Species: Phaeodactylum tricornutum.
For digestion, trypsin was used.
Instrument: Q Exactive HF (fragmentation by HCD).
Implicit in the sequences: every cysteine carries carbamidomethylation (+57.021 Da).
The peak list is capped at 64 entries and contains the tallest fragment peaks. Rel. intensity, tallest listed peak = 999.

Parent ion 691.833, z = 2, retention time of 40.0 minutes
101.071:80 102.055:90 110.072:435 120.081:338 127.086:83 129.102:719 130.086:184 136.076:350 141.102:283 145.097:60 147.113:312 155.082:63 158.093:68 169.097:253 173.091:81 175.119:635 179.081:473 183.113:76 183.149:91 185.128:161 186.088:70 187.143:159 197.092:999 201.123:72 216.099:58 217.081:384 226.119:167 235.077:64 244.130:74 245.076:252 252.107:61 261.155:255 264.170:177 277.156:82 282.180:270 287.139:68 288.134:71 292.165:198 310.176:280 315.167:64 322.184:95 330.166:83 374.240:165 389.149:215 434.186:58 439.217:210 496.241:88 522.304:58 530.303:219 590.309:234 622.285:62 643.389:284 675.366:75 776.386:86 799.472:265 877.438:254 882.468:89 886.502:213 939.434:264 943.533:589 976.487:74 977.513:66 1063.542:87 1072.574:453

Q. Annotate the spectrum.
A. 102.055 -> imm E, 129.102 -> y1-H2O, 130.086 -> y1-NH3, 145.097 -> a2, 147.113 -> y1, 155.082 -> b2-H2O, 173.091 -> b2, 244.130 -> y2-NH3, 261.155 -> y2, 374.240 -> y3, 389.149 -> b4-H2O, 439.217 -> y7²⁺, 590.309 -> y5, 776.386 -> y6, 877.438 -> y7, 1063.542 -> y9

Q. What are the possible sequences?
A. ATM[Oxidation]SVTWSELNK
Estimated probability: 0.99

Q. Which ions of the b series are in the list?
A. b2.